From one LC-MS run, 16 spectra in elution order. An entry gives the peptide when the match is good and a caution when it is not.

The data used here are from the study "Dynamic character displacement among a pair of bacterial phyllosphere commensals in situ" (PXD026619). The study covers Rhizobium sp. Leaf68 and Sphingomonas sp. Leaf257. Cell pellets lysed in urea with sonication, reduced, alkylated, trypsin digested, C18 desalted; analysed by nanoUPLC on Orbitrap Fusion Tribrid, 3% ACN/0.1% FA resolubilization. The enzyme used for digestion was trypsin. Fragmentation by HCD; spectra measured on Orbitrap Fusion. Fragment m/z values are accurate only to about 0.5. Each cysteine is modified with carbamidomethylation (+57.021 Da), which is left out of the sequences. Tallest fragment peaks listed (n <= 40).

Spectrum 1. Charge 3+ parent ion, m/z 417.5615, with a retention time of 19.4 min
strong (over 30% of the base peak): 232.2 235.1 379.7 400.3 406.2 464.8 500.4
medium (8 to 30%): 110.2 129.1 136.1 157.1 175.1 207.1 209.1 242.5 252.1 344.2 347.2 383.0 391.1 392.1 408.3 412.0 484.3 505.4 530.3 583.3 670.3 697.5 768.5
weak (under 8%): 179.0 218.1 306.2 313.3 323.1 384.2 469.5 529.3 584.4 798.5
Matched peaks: no assignments
Top candidate: no confident match

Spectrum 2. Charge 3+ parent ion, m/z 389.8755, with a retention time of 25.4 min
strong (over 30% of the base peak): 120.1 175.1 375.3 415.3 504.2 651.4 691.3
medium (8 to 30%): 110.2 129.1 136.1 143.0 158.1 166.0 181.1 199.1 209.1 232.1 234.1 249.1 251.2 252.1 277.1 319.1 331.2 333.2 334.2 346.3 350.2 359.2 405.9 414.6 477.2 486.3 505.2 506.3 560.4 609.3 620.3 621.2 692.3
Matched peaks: 175.1: y1+ +R, 333.2: y3+ +SA, 620.3: y6+ +DGD, 691.3: y7+ +A, 346.3: y7++, 414.6: y8++ +H, 277.1: y8+++, 477.2: b4+, 158.1: y1-NH3+, 209.1: b2-H2O+, 199.1: a2+, 110.2: Imm-H
Top candidate: ILLHADGDSAR (prob. 0.95)
Molecular formula: C49H82N16O17 | Theoretical neutral mass: 1166.6044 Da | Mass error: +0.2 ppm | Explained intensity: 27%

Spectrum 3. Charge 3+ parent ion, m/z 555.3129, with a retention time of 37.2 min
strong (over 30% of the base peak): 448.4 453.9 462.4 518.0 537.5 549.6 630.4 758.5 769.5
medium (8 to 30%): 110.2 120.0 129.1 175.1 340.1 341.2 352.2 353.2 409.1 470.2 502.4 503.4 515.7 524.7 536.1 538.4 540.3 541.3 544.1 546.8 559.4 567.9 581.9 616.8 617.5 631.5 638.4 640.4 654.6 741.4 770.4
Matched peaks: 175.1: y1+ +R, 502.4: y4+ +LLT, 630.4: y5+ +Q, 758.5: y6+ +Q, 448.4: y7++ +H, 341.2: b3+ +RLA, 470.2: b4+ +E, 541.3: b5+ +A, 640.4: b6+ +V, 769.5: b7+ +E, 453.9: b8++ +H, 518.0: b9++ +Q, 581.9: b10++ +Q, 638.4: b11++ +L, 129.1: a1+, 549.6: parent-H2O+++, 110.2: Imm-H, 770.4: b7+ iso1
Top candidate: RLAEAVEHQQLLTR (prob. 0.99)
Molecular formula: C71H122N24O22 | Theoretical neutral mass: 1662.9166 Da | Mass error: +0.2 ppm | Explained intensity: 54%

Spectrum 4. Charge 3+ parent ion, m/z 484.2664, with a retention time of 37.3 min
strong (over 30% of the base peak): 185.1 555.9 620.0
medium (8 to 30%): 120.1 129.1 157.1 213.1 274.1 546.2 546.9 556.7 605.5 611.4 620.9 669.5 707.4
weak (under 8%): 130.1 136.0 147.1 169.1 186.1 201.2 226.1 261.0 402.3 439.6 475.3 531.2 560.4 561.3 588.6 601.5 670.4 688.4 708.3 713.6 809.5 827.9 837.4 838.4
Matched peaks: 147.1: y1+ +K, 402.3: y3+ +VR, 546.2: y9++, 620.0: y10++ +F, 669.5: y11++ +V, 213.1: b2+ +IV, 129.1: y1-H2O+, 185.1: a2+, 120.1: Imm-F
Top candidate: IVFGMTRDEVRK (prob. 0.95)
Molecular formula: C63H107N19O18S | Theoretical neutral mass: 1449.7762 Da | Mass error: +0.8 ppm | Explained intensity: 47%

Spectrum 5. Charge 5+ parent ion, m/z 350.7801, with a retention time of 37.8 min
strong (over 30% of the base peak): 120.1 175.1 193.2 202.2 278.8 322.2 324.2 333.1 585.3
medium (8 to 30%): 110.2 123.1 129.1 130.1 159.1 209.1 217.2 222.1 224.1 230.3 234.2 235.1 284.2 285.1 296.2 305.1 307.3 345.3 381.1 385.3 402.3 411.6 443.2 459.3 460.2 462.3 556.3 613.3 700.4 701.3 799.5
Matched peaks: 175.1: y1+ +R, 322.2: y2+ +F, 459.3: y3+ +H, 556.3: y4+ +P, 278.8: y4++, 613.3: y5+ +G, 700.4: y6+ +S, 799.5: y7+ +V, 202.2: a2+, 230.3: y3++ or b2+, 110.2: Imm-H, 120.1: Imm-F, 159.1: Imm-W, 460.2: y3+ iso1, 701.3: y6+ iso1
Top candidate: TKNFHWHVSGPHFR (prob. 0.98)
Molecular formula: C82H112N26O18 | Theoretical neutral mass: 1748.8648 Da | Mass error: -0.4 ppm | Explained intensity: 43%

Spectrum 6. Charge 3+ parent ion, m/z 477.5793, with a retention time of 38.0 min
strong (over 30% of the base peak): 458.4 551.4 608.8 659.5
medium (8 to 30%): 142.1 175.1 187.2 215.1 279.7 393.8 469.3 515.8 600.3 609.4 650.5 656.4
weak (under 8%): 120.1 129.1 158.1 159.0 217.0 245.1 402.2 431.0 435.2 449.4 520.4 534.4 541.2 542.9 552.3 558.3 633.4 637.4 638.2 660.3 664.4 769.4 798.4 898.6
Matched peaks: 175.1: y1+ +R, 402.2: y3+ +LN, 558.3: y4+ +R, 279.7: y4++, 393.8: y6++ +ID, 458.4: y7++ +E, 551.4: y9++ +AD, 608.8: y10++ +D, 659.5: y11++ +T, 215.1: b2+ +IT, 158.1: y1-NH3+, 541.2: y4-NH3+, 656.4: y5-NH3+, 769.4: y6-NH3+, 449.4: y7-H2O++, 650.5: y11-H2O++, 187.2: a2+, 600.3: y10-NH3++ or y10-H2O++
Top candidate: ITDADEIDRLNR (prob. 0.99)
Molecular formula: C58H99N19O23 | Theoretical neutral mass: 1429.7161 Da | Mass error: -0.0 ppm | Explained intensity: 74%

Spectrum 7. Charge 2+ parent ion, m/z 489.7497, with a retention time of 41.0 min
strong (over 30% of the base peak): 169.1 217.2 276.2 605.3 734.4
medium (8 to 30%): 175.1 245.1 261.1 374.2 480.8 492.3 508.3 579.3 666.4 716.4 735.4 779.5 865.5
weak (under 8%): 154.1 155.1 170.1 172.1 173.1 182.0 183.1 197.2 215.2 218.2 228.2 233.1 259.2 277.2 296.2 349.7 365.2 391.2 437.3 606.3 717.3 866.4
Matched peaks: 175.1: y1+ +R, 276.2: y2+ +T, 391.2: y3+ +D, 492.3: y4+ +T, 605.3: y5+ +L, 734.4: y6+ +E, 865.5: y7+ +M, 245.1: b2+ +LM, 374.2: b3+ +E, 259.2: y2-NH3+, 716.4: y6-H2O+, 228.2: b2-NH3+, 217.2: a2+, 480.8: parent-H2O++, 606.3: y5+ iso1, 735.4: y6+ iso1, 866.4: y7+ iso1
Top candidate: LMELTDTR (prob. 0.99)
Molecular formula: C40H71N11O15S | Theoretical neutral mass: 977.4852 Da | Mass error: -0.3 ppm | Explained intensity: 67%

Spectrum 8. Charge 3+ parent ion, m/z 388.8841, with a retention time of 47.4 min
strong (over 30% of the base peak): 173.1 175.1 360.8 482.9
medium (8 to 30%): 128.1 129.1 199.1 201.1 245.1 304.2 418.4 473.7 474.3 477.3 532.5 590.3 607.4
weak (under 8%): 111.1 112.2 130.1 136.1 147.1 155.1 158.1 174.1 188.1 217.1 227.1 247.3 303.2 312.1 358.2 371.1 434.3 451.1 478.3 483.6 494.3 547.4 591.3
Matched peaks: 175.1: y1+ +R, 494.3: y3+ +YR, 607.4: y4+ +L, 304.2: y4++, 360.8: y5++ +I, 418.4: y6++ +D, 482.9: y7++ +E, 532.5: y8++ +V, 201.1: b2+ +TV, 158.1: y1-NH3+, 477.3: y3-NH3+, 590.3: y4-NH3+, 473.7: y7-H2O++, 312.1: b3-H2O+, 173.1: a2+, 136.1: Imm-Y, 478.3: y3-NH3+ iso1, 591.3: y4-NH3+ iso1
Top candidate: TVEDILYRR (prob. 0.98)
Molecular formula: C51H85N15O16 | Theoretical neutral mass: 1163.6299 Da | Mass error: +0.5 ppm | Explained intensity: 74%

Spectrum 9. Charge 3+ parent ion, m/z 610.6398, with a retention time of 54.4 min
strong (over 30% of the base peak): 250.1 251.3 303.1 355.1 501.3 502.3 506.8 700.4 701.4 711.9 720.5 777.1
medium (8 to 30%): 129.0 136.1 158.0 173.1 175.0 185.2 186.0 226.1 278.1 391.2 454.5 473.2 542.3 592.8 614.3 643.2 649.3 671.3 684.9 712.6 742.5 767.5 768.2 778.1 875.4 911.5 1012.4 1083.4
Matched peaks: 175.0: y1+ +R, 712.6: y6+, 875.4: y7+ +Y, 1012.4: y8+ +H, 506.8: y8++, 1083.4: y9+ +A, 542.3: y9++, 592.8: y10++ +T, 649.3: y11++ +L, 684.9: y12++ +A, 720.5: y13++ +A, 777.1: y14++ +L, 278.1: b2+ +NY, 391.2: b3+ +L, 158.0: y1-NH3+, 250.1: a2+, 136.1: Imm-Y
Top candidate: NYLAALTAHYGNHQTR (prob. 0.99)
Molecular formula: C80H120N26O24 | Theoretical neutral mass: 1828.8969 Da | Mass error: +0.4 ppm | Explained intensity: 46%

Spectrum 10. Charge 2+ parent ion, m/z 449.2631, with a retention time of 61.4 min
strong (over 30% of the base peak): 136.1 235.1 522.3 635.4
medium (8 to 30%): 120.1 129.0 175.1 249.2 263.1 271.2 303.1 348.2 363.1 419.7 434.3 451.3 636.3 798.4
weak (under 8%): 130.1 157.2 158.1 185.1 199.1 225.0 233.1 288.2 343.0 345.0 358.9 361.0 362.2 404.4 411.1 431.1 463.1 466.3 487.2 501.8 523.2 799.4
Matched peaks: 175.1: y1+ +R, 288.2: y2+ +L, 451.3: y3+ +Y, 522.3: y4+ +A, 635.4: y5+ +L, 798.4: y6+ +Y, 263.1: b2+ +VY, 157.2: y1-H2O+, 158.1: y1-NH3+, 271.2: y2-NH3+, 434.3: y3-NH3+, 235.1: a2+, 348.2: a3+, 136.1: Imm-Y, 523.2: y4+ iso1, 636.3: y5+ iso1, 799.4: y6+ iso1
Top candidate: VYLAYLR (prob. 0.99)
Molecular formula: C44H68N10O10 | Theoretical neutral mass: 896.5120 Da | Mass error: -0.4 ppm | Explained intensity: 76%

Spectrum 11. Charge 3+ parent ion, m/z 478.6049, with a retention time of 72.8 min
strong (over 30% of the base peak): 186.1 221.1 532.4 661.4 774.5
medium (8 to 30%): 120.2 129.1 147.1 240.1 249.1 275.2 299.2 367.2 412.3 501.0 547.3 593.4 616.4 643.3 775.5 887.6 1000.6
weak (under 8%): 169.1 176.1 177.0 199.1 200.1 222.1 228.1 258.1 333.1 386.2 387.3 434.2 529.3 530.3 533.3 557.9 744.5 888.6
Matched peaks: 147.1: y1+ +K, 533.3: b5+, 529.3: b10++, 129.1: y1-H2O+, 501.0: y9++ or b9++, 1000.6: y9+ or b9+, 120.2: Imm-F
Top candidate: GFTKVELKPGETK (prob. 0.75) / AGVRIFENTAVQK with an M+1 precursor (prob. 0.05)

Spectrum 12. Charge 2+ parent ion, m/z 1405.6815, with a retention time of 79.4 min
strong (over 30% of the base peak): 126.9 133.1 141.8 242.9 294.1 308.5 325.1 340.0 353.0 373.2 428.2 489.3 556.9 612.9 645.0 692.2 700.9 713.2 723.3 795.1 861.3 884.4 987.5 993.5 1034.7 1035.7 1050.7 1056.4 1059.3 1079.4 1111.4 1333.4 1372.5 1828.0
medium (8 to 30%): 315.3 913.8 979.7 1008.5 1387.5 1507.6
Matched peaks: no assignments
Top candidate: unknown

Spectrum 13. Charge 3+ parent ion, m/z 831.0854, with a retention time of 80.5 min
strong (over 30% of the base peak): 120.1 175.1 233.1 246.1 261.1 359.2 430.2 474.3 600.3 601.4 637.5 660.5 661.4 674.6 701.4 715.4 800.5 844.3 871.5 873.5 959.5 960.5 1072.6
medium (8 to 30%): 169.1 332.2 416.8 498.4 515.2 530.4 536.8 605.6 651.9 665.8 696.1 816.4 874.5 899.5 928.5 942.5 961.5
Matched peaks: no assignments
Top candidate: not identified

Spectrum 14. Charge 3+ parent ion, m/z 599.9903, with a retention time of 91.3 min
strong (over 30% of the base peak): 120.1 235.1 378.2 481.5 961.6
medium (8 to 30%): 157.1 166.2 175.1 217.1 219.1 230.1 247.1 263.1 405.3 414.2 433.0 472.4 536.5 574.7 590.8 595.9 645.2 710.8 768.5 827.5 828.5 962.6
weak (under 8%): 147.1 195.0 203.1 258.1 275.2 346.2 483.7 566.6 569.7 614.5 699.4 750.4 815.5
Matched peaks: 147.1: y1+ +K, 275.2: y2+ +Q, 614.5: y5+ +LLL, 433.0: y7++ +HL, 961.6: y8+ +P, 481.5: y8++, 595.9: y10++ +TQ, 645.2: y11++ +V, 710.8: y12++ +M, 768.5: y13++ +D, 263.1: b2+ +DF, 378.2: b3+ +D, 258.1: y2-NH3+, 235.1: a2+, 120.1: Imm-F, 962.6: y8+ iso1
Top candidate: DFDMVTQPHLLLLQK (prob. 0.99)
Molecular formula: C82H132N20O23S | Theoretical neutral mass: 1796.9495 Da | Mass error: -0.2 ppm | Explained intensity: 60%

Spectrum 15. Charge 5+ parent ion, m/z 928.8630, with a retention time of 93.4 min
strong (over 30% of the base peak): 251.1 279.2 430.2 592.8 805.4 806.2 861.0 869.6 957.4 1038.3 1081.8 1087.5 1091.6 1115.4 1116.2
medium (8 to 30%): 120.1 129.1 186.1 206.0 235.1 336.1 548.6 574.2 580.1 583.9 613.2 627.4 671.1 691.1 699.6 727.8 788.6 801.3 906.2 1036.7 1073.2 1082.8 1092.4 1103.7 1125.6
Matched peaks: no assignments
Top candidate: unknown

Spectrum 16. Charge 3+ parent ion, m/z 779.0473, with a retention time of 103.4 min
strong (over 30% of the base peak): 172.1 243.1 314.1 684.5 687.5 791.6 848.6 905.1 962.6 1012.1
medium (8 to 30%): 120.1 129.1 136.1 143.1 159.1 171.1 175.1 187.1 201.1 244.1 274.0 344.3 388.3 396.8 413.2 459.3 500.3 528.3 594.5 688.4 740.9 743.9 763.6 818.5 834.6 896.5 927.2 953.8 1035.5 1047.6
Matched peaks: 175.1: y1+ +R, 388.3: y4+ +GVG, 459.3: y5+ +A, 687.5: y7+ +PM, 344.3: y7++, 818.5: y8+ +M, 1035.5: y10+ +GC, 594.5: b12++, 187.1: a2+, 120.1: Imm-F, 688.4: y7+ iso1
Top candidate: TLGPDFEVSALGLGCMPMAGVGR (prob. 0.90)
Molecular formula: C100H163N27O31S3 | Theoretical neutral mass: 2334.1170 Da | Mass error: +1.3 ppm | Explained intensity: 22%